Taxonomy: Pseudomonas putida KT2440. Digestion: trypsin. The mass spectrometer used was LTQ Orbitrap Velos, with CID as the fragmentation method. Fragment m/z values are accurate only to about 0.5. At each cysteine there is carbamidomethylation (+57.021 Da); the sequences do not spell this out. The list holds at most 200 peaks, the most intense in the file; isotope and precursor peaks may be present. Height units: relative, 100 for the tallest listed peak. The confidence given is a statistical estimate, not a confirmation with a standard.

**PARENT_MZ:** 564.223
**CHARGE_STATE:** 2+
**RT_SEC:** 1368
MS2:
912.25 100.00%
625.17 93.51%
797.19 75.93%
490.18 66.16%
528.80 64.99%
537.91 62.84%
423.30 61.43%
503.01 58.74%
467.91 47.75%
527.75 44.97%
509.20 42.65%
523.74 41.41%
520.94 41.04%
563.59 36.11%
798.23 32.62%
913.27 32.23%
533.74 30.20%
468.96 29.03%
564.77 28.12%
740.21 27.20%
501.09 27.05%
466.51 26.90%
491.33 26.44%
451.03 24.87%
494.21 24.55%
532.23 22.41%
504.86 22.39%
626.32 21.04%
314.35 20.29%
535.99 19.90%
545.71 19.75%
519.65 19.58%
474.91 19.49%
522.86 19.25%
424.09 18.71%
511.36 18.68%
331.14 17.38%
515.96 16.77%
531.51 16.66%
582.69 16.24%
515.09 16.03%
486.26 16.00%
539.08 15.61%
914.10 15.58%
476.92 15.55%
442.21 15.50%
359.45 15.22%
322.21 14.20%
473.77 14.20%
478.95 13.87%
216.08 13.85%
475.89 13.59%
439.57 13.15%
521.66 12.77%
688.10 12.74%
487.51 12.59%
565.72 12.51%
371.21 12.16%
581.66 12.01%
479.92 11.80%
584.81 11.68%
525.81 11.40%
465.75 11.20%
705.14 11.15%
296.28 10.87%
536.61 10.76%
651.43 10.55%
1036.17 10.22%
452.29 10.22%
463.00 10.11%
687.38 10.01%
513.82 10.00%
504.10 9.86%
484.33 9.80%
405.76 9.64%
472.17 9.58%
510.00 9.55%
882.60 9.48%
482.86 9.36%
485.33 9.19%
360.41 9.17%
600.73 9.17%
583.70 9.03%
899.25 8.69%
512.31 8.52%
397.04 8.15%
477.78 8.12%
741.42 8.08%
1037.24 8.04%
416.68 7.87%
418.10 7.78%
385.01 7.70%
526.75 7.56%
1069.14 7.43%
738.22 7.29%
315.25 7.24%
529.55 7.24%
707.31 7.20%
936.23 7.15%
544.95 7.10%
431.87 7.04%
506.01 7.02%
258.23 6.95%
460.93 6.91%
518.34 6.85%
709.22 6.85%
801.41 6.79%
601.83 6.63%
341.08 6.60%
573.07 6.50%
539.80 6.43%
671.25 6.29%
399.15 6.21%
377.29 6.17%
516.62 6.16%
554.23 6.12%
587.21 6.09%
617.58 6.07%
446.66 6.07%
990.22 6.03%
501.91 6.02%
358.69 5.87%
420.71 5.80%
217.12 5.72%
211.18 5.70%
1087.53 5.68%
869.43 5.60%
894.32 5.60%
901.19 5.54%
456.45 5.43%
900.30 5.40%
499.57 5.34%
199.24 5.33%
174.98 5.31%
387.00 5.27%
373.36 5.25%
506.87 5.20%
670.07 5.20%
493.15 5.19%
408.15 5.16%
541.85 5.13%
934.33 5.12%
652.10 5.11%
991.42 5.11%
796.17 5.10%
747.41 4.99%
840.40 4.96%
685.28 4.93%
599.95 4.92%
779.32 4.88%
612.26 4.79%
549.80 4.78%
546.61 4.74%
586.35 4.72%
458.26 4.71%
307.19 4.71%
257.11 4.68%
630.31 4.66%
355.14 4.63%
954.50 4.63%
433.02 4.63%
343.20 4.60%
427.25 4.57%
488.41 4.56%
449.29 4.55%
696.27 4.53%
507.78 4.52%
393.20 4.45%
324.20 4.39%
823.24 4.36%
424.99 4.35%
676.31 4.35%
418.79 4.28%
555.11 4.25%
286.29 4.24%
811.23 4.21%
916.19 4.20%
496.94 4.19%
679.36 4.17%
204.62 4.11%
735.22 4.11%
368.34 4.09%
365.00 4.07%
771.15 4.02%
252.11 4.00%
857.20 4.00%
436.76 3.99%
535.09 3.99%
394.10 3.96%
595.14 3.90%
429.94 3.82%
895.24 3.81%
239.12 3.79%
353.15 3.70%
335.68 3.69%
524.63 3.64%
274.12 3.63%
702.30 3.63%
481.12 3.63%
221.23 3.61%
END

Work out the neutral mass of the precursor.
Result 1126.431 Da; calc: (m/z − 1.00728) × 2.

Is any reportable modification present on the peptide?
Yes. Reportable: oxidation on M9.

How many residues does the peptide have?
Its length is 10 residues.

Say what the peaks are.
y1 +R 174.98 | y3 +TM[+15.9949] 423.30 | y4 +M 554.23 | y5 +A 625.17 | y6 +D 740.21 | y7 +G 797.19 | y8 +D 912.25 | y9++ +N 513.82 | b2 +TN 216.08 | b3 +D 331.14 | b5 +GD 503.01 | b7 +AM 705.14 | b7-NH3 688.10 | b9-NH3 936.23 | b5 13C 504.10 | y5 13C 626.32 | y7 13C 798.23 | y8 13C 913.27

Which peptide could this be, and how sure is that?
TNDGDAMTM[+15.9949]R
Reliability: 99%

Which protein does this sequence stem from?
Cytochrome c4 (cc, Q88RK3), residues 174 to 183.

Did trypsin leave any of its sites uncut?
No, none.

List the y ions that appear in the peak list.
y1, y3, y4, y5, y6, y7, y8 and y9.